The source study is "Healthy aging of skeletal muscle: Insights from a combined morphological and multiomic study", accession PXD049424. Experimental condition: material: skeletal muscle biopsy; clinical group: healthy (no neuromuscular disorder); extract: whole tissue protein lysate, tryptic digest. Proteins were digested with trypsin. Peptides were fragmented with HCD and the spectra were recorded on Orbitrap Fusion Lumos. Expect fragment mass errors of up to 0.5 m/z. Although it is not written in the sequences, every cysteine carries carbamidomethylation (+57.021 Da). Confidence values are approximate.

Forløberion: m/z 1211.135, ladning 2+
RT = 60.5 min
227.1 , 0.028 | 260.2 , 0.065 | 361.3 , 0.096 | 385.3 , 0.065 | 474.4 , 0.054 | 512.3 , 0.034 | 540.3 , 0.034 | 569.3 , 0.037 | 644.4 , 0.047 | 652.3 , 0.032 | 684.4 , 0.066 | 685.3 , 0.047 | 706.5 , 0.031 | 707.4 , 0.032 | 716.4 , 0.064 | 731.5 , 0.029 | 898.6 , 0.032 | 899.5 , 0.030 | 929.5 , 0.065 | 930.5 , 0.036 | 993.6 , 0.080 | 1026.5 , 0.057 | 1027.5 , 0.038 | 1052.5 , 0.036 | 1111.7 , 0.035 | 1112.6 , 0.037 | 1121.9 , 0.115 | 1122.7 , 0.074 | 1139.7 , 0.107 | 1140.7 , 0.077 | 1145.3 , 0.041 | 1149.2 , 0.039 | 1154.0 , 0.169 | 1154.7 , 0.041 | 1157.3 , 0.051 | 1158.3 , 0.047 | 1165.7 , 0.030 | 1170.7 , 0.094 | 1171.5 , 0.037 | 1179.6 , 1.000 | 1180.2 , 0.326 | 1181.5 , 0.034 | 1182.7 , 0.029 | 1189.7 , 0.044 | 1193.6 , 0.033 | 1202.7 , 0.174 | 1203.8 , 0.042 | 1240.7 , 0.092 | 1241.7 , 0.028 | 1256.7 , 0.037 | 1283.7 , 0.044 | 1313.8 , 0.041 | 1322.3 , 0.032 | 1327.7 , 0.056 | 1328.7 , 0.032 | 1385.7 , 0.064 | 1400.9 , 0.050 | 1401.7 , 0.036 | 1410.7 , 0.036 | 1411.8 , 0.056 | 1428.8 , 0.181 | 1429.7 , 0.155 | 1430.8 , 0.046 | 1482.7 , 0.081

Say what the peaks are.
260.2: y2; 361.3: y3; 474.4: y4; 993.6: y9; 1154.0: y21^2+; 385.3: b3; 569.3: b5; 684.4: b6; 898.6: b8; 1026.5: b9; 1139.7: b10; 1240.7: b11; 1327.7: b12; 1428.8: b13; 1410.7: b13-H2O; 1411.8: b13-NH3; 1111.7: a10; 1400.9: a13; 1027.5: b9 isotope; 1140.7: b10 isotope; 1241.7: b11 isotope; 1328.7: b12 isotope; 1429.7: b13 isotope

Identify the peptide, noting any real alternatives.
DIRPSDITQITSTPTSSM[Oxidation]LTIK
Reliability: 0.99

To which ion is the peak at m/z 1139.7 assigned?
The ion observed at m/z 1139.7 is b10. It represents the first 10 residues (DIRPSDITQI), charge 1+.

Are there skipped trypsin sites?
The peptide contains none.